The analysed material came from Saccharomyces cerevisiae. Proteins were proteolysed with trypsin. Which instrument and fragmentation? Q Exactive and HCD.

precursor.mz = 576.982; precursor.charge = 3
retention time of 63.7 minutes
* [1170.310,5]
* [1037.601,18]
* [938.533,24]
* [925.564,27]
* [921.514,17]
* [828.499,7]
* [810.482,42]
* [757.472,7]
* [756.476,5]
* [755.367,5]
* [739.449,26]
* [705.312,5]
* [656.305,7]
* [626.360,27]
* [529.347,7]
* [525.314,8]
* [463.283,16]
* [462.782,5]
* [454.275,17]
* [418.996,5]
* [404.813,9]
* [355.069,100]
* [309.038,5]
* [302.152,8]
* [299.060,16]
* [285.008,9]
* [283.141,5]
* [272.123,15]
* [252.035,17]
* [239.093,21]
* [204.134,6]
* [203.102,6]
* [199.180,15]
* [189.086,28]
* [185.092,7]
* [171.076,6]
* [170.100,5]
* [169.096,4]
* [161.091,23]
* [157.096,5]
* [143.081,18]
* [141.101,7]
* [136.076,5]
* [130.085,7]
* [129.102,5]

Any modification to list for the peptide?
No, there is none to report.

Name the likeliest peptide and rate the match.
#1 STTTMGLVQALTAHLGK	very strong, 99%

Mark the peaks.
129.102 = y1-H2O | 130.085 = y1-NH3 | 161.091 = a2 | 171.076 = b2-H2O | 185.092 = internal TT-H2O | 189.086 = b2 | 203.102 = internal TT | 204.134 = y2 | 272.123 = b3-H2O | 302.152 = internal MGL | 454.275 = y4 | 525.314 = y5 | 626.360 = y6 | 739.449 = y7 | 810.482 = y8 | 921.514 = y9-NH3 | 938.533 = y9 | 1037.601 = y10

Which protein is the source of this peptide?
C-1-tetrahydrofolate synthase, cytoplasmic (ADE3, P07245), residues 391 to 407.